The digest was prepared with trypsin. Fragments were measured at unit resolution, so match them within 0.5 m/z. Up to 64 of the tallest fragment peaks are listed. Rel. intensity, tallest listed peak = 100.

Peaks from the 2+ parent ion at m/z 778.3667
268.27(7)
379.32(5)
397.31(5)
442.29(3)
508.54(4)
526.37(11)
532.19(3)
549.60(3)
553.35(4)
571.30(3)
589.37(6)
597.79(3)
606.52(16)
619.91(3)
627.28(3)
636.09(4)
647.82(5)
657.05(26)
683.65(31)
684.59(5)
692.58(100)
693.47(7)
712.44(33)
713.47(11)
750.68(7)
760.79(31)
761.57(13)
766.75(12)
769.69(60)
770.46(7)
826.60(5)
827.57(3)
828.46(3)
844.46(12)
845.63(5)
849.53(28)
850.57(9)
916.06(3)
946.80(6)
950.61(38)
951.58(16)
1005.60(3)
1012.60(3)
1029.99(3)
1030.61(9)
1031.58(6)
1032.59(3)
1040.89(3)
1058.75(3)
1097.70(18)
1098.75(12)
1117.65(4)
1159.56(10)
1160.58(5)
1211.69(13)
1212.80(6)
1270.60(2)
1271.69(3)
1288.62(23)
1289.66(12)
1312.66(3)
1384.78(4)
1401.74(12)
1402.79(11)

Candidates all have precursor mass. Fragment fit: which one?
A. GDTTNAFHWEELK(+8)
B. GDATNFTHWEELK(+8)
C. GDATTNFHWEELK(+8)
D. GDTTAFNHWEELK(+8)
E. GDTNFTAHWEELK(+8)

Selected: B, GDATNFTHWEELK(+8). Matched b and y fragment ions: 11 for A, 18 for B, 15 for C, 11 for D and 12 for E.

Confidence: 99%
Peaks accounted for:
  692.58 y11++
  769.69 p-H2O++
  950.61 y7
  712.44 y5
  683.65 y11-H2O++
  849.53 y6
  657.05 y10++
  1288.62 b11
  1097.70 y8
  951.58 y7 isotope
  606.52 y9++
  1211.69 y9
  844.46 b8
  1098.75 y8 isotope
  1289.66 b11 isotope
  1401.74 b12
  1402.79 b12 isotope
  526.37 y4
  713.47 y5 isotope
  1159.56 b10
  850.57 y6 isotope
  1030.61 b9
  268.27 y2
  1031.58 b9 isotope
  589.37 b6-NH3
  1212.80 y9 isotope
  1160.58 b10 isotope
  845.63 b8 isotope
  397.31 y3
  379.32 y3-H2O
  1384.78 b12-NH3
  1012.60 b9-H2O
  1271.69 b11-NH3
  549.60 y8++
  442.29 b5-NH3
  1312.66 y10
  1270.60 b11-H2O